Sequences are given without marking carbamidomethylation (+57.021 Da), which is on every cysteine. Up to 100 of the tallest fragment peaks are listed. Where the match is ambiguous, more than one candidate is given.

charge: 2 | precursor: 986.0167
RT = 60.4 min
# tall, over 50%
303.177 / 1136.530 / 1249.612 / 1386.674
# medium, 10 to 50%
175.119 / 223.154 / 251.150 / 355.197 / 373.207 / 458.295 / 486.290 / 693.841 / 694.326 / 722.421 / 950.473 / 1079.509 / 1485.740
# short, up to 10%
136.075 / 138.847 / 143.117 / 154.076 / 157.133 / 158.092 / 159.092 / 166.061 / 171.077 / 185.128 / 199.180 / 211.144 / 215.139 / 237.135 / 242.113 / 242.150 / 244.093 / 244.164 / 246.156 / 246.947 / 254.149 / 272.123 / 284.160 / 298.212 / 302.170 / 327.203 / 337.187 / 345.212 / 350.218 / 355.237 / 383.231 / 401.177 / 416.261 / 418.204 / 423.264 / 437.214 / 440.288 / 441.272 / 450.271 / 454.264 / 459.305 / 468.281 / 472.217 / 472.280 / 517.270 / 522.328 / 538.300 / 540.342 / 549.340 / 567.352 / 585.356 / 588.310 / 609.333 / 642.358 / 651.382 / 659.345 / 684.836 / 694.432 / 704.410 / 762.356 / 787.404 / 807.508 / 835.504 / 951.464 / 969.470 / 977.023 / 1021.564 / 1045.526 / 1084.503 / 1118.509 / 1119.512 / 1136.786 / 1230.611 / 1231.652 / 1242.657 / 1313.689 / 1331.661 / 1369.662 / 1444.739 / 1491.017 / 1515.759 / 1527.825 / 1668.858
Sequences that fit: {"LASTLVHLGEYQAAVDGAR": "confident"}
PTMs: none | Mass error: -1.7 ppm | Share of listed intensity explained: 80% | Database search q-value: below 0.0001 | Protein: Clathrin heavy chain 1 (CLTC, Q00610) | Protein positions: 1227-1245 | Organism: Homo sapiens | Neutral mass: 1970.019 Da | Stretches of unproven order: L1-A2, S3-T4
Fragment assignments: y1 (175.12) | y2 (246.16) | y3 (303.18) | y4 (418.20) | y5 (517.27) | y6 (588.31) | y7 (659.35) | y8 (787.40) | y9 (950.47) | y10 (1079.51) | y11 (1136.53) | y12 (1249.61) | y13 (1386.67) | y13^2+ (693.84) | y14 (1485.74) | b2 (185.13) | b4 (373.21) | b5 (486.29) | b6 (585.36) | b7 (722.42) | b8 (835.50) | b10 (1021.56) | b16 (1668.86) | y1-NH3 (158.09) | y4-NH3 (401.18) | y11-H2O (1118.51) | y11-NH3 (1119.51) | y13-H2O^2+ (684.84) | b3-H2O (254.15) | b4-H2O (355.20) | b5-H2O (468.28) | b6-H2O (567.35) | b7-H2O (704.41) | a2 (157.13) | a3 (244.16) | a4 (345.21) | a5 (458.30) | a8 (807.51) | internal-TL (215.14) | internal-HL-CO (223.15) | internal-VH (237.14) | internal-AAV (242.15) | internal-DGA (244.09) | internal-HL (251.15) | internal-STL-H2O (284.16) | internal-STL (302.17) | internal-LVH (350.22) | internal-HLGE (437.21) | immonium Y (136.08)
Likely also present: EAAWAITNATSGGTPEQIR, 2+, precursor 986.99. Ions: b3 (272.12) | y3 (416.26) | y5 (642.36) | y10 (1045.53) | y12 (1230.61) | y13 (1331.66) | y14 (1444.74)

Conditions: Origin (species): Homo sapiens. The protein sample was treated with trypsin for digestion. These are HCD spectra acquired on Q Exactive.